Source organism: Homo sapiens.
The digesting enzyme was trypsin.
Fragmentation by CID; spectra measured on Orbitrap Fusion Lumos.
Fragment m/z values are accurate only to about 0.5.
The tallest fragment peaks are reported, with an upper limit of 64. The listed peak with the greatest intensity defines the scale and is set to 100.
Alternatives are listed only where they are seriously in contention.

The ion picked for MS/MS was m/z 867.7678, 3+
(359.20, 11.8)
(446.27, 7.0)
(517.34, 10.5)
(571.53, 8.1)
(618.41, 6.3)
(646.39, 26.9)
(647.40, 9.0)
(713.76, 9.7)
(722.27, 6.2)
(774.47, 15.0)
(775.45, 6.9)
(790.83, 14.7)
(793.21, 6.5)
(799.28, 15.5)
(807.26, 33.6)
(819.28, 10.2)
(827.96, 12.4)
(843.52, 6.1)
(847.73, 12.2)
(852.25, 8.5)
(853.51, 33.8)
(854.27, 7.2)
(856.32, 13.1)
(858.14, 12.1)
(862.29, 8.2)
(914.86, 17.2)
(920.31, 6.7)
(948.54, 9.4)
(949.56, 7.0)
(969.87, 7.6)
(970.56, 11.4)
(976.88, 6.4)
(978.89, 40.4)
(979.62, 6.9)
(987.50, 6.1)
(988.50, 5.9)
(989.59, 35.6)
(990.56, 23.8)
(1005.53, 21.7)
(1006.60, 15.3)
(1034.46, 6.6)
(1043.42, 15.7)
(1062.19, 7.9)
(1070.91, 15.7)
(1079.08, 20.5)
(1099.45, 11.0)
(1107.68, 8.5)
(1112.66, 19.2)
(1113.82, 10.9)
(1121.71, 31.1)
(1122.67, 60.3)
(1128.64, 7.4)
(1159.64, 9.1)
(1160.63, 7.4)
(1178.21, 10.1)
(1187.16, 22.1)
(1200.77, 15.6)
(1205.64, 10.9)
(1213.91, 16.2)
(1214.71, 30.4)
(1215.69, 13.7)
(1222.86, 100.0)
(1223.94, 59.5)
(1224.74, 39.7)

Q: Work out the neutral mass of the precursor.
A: By the relation M = (m/z − 1.00728) × 3, M is 2600.282 Da.

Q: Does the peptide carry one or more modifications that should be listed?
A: Yes. Modification entry: a TMT 6/10/11-plex tag on the N-terminus.

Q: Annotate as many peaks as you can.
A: 989.59: y8; 722.27: y12 2+; 799.28: y14 2+ +PG; 914.86: y17 2+ +SSG; 978.89: y18 2+ +Q; 1043.42: y19 2+ +E; 359.20: b1 +(+229.16)-E; 446.27: b2 +S; 517.34: b3 +A; 646.39: b4 +E; 774.47: b5 +Q; 948.54: b7 +SS; 1005.53: b8 +G; 1159.64: b10 +PG; 807.26: b14 2+; 976.88: b17 2+ +PQN; 1070.91: b19 2+ +ST; 1128.64: y9-NH3; 843.52: b6-H2O; 987.50: b8-H2O; 618.41: a4; 647.40: b4 isotope; 775.45: b5 isotope; 949.56: b7 isotope; 990.56: y8 isotope; 1006.60: b8 isotope; 1160.63: b10 isotope

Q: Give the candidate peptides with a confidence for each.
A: (+229.16)-ESAEQSSGPGPSLRPQNSTTWR, 99%

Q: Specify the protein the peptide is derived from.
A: Protein PRRC2A (PRRC2A, P48634), residues 187 to 208.

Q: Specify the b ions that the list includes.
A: b1, b2, b3, b4, b5, b7, b8, b10, b14, b17 and b19.

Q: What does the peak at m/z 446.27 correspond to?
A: It is b2 at m/z 446.27: the first 2 residues (ES), charge 1+.